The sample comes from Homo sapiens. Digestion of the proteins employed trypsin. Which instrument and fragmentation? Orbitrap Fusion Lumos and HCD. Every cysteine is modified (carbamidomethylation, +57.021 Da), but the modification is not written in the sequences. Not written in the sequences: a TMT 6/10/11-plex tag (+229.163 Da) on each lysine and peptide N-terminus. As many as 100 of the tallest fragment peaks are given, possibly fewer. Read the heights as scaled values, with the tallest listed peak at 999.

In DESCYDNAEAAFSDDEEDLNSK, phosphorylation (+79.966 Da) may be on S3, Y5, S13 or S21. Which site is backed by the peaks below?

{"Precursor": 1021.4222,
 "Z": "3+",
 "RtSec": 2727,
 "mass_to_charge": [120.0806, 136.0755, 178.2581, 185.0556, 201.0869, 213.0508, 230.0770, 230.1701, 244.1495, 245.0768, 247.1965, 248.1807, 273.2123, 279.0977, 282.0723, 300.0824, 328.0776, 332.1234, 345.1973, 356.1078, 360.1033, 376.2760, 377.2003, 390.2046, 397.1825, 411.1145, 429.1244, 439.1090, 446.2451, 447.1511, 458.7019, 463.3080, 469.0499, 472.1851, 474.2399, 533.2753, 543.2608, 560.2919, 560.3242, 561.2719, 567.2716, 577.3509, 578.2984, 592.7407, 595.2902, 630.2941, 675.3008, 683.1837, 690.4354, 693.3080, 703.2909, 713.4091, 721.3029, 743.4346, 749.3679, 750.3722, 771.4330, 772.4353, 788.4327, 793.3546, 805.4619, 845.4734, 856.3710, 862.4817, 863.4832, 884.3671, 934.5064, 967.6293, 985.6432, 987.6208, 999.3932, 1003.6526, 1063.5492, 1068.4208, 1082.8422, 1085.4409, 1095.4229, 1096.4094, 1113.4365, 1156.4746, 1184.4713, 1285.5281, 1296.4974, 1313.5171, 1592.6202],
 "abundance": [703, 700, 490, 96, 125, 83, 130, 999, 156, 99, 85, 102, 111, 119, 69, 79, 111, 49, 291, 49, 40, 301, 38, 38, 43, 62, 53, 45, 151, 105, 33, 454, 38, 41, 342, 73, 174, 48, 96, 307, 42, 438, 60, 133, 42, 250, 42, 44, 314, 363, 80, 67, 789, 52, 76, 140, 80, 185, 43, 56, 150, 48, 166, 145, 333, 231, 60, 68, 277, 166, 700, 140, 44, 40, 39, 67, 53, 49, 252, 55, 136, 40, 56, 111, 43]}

Localized to S13: DESCYDNAEAAFS[Phospho]DDEEDLNSK. A modification at S13 accounts for b5 at 884.3671, b6 at 999.3932 and b7 at 1113.4365, whereas one at Y5 does not. Putting the modification on S13 matches y2 at 463.3080, y3 at 577.3509 and y4 at 690.4354; putting it on S21 does not. The ion evidence from b3 at 561.2719, b4 at 721.3029 and b6 at 999.3932 matches a modified S13 and not a modification on S3.

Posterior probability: 99%
Ion assignments: {"imm F": 120.0806, "imm Y": 136.0755, "internal AE": 201.0869, "internal DN": 230.0770, "whole tag": 230.1701, "internal DE": 245.0768, "internal YD": 279.0977, "b1": 345.1973, "internal DDE": 360.1033, "y1": 376.2760, "a2": 446.2451, "y2": 463.3080, "b2": 474.2399, "a3": 533.2753, "b3-H2O": 543.2608, "y3-NH3": 560.3242, "b3": 561.2719, "y3": 577.3509, "y4": 690.4354, "a4": 693.3080, "b4-H2O": 703.2909, "b4": 721.3029, "y5-NH3": 788.4327, "y5": 805.4619, "a5": 856.3710, "b5": 884.3671, "y6": 934.5064, "b6": 999.3932, "y7": 1063.5492, "a7": 1085.4409, "b7-H2O": 1095.4229, "b7-NH3": 1096.4094, "b7": 1113.4365, "a8": 1156.4746, "b8": 1184.4713, "a9": 1285.5281, "b9-NH3": 1296.4974, "b9": 1313.5171}